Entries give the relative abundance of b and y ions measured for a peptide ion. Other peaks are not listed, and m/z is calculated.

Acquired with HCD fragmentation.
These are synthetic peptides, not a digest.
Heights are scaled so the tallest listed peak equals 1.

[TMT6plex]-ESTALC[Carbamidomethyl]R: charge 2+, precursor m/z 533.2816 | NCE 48
[175.119,1.000] "y1"
[335.150,0.100] "y2"
[359.213,0.280] "b1"
[446.245,0.210] "b2"
[547.292,0.610] "b3"
[618.330,0.810] "b4"
[707.350,0.180] "y6"
[731.414,0.130] "b5"

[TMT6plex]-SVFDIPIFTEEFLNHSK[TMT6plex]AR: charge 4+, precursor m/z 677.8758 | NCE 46
[175.119,0.060] "y1"
[246.156,0.020] "y2"
[317.202,0.120] "b1"
[414.256,0.030] "y5^2"
[416.271,0.170] "b2"
[471.278,0.030] "y6^2"
[527.820,0.020] "y7^2"
[563.339,0.100] "b3"
[601.354,0.050] "y8^2"
[603.414,0.010] "y3"
[665.875,0.040] "y9^2"
[678.366,1.000] "b4"
[690.446,0.040] "y4"
[730.396,0.030] "y10^2"
[780.920,0.040] "y11^2"
[791.450,0.170] "b5"
[827.505,0.030] "y5"
[854.454,0.030] "y12^2"
[888.503,0.010] "b6"
[941.548,0.030] "y6"
[1054.632,0.020] "y7"
[1201.700,0.010] "y8"

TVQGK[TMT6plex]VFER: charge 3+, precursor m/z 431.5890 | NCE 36
[175.119,1.000] "y1"
[201.123,0.140] "b2"
[226.119,0.040] "y3^2"
[304.162,0.070] "y2"
[451.230,0.180] "y3"
[454.282,0.050] "y5^2"
[482.793,0.500] "y6^2"
[546.822,0.830] "y7^2"
[550.298,0.180] "y4"
[596.356,0.070] "y8^2"